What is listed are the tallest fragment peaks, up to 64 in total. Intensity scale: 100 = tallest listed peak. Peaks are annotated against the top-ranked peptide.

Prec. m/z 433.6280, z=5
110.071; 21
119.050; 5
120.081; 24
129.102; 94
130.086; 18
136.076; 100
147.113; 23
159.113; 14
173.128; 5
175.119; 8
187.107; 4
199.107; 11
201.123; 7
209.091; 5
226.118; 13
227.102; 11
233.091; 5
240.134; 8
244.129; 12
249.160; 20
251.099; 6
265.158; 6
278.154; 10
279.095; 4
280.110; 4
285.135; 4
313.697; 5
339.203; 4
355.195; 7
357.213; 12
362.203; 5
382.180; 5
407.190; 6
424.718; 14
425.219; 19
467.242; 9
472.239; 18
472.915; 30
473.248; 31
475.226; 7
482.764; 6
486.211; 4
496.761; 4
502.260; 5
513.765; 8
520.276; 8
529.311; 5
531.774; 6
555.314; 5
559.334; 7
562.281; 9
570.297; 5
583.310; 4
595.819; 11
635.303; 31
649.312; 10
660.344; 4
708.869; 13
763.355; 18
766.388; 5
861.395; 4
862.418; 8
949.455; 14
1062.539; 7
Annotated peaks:
m/z 110.071: H immonium
m/z 120.081: F immonium
m/z 129.102: y1-H2O
m/z 130.086: y1-NH3
m/z 136.076: Y immonium
m/z 147.113: y1
m/z 159.113: SV-CO internal
m/z 173.128: LS-CO internal
m/z 187.107: SV internal
m/z 199.107: PE-CO internal
m/z 201.123: LS internal
m/z 209.091: PE-H2O internal
m/z 227.102: PE internal
m/z 244.129: DK internal
m/z 249.160: a2
m/z 278.154: y2
m/z 279.095: YD internal
m/z 285.135: HF internal
m/z 355.195: PEK internal
m/z 357.213: DKI internal
m/z 382.180: y6^2+
m/z 407.190: YDK internal
m/z 425.219: y3
m/z 472.239: DKID internal
m/z 472.915: y12^3+
m/z 473.248: y12^3+ M+1
m/z 486.211: NSHF internal
m/z 520.276: b4
m/z 531.774: y9^2+
m/z 555.314: PEKLS internal
m/z 562.281: y4
m/z 595.819: y10^2+
m/z 649.312: y5
m/z 660.344: y11^2+
m/z 708.869: y12^2+
m/z 763.355: y6
m/z 766.388: y13^2+
m/z 862.418: y7
m/z 949.455: y8
m/z 1062.539: y9
What it could be:
1. LYDKIDPEKLSVNSHFMK (near certain, 99%)
Modifications: none; Calculated mass: 2163.1034 Da; Mass error: +0.1 ppm; Explained intensity: 78%; Bond coverage: 14 of 17; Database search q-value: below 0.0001; Protein: Acyl carrier protein, mitochondrial (Ndufab1, Q9CR21); Neutral mass: 2163.104 Da

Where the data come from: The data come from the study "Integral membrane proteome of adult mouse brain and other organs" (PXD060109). Organism of origin: Mus musculus. Sample details: genotype: wild type; material: kidney; extract: integral membrane fraction (carbonate-extracted); time: adult. Protease: trypsin.